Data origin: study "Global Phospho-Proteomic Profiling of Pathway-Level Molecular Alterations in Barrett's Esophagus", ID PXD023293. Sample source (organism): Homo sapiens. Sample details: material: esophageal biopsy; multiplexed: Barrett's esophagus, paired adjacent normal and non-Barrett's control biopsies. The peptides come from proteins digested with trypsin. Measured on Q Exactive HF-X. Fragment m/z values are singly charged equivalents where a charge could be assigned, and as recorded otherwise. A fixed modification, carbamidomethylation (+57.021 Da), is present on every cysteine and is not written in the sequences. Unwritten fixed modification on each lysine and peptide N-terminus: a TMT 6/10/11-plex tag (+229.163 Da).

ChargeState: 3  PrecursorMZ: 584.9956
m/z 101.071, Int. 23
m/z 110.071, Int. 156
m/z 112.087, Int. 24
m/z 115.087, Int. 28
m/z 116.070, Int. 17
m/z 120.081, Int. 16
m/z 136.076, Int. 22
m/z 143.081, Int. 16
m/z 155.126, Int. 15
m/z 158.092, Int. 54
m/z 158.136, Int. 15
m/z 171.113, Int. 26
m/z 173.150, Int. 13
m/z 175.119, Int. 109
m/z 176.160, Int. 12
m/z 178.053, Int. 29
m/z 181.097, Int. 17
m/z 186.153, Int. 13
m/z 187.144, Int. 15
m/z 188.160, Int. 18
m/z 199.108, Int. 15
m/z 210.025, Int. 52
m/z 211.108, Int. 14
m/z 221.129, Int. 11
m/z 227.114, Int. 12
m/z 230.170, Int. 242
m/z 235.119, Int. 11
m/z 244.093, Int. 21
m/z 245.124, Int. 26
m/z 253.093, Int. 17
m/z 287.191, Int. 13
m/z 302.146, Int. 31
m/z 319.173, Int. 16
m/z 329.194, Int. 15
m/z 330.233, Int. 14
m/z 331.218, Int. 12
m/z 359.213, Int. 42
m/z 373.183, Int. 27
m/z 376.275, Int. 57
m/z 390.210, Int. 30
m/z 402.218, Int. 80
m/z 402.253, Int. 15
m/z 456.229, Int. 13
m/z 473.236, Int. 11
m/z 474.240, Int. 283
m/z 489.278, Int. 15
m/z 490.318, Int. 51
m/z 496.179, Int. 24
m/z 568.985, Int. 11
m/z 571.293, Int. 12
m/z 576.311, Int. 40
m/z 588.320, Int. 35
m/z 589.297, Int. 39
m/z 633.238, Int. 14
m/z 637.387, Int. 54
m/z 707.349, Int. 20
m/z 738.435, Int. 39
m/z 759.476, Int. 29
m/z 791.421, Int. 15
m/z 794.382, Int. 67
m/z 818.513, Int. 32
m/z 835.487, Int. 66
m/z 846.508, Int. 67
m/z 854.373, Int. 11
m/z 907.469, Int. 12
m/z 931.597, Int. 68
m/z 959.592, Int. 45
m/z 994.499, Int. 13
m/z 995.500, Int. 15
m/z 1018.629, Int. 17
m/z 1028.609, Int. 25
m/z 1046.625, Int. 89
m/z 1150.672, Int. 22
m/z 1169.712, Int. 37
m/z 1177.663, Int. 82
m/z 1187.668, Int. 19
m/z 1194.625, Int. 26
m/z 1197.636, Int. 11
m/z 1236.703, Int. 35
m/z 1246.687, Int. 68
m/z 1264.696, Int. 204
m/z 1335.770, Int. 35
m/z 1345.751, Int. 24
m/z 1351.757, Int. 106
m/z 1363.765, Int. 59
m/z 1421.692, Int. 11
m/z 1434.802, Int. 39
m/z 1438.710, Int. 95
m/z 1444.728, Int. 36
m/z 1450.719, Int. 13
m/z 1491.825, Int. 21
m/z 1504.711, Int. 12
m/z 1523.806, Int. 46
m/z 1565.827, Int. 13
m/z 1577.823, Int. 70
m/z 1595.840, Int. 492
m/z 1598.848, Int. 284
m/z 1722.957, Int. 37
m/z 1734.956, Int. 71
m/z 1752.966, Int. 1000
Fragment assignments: y(1) +R = 175.12, y(3) +GS = 319.17, y(4) +A = 390.21, y(5) +V = 489.28, y(6) +S = 576.31, y(7) +M = 707.35, y(8) +S = 794.38, y(9) +I = 907.47, y(10) +S = 994.50, y(11) +K = 1351.76, b(1) +G = 287.19, b(2) +N[Deamidated] = 402.22, b(3) +K = 759.48, b(4) +S = 846.51, b(5) +I = 959.59, b(6) +S = 1046.63, b(7) +M = 1177.66, b(8) +S = 1264.70, b(9) +V = 1363.77, b(10) +A = 1434.80, b(11) +G = 1491.83, y(1)-NH3 = 158.09, y(2)-NH3 = 245.12, y(3)-NH3 = 302.15, y(4)-NH3 = 373.18, b(6)-H2O = 1028.61, b(8)-H2O = 1246.69, b(9)-H2O = 1345.75, a(4) = 818.51, a(5) = 931.60, a(6) = 1018.63, a(8) = 1236.70, a(9) = 1335.77, prec = 1752.97, Imm-R-NH3 = 112.09, whole tag = 230.17, y(10) 13C = 995.50
First choice: GN[Deamidated]KSISMSVAGSR (99%)
Monoisotopic mass: 1751.9606 Da
Mass error: +2.5 ppm
Backbone bonds with an ion: 12 of 12
Source protein: Keratin, type II cytoskeletal 4 (KRT4, P19013)
Taxon: Homo sapiens
Neutral mass: 1751.965 Da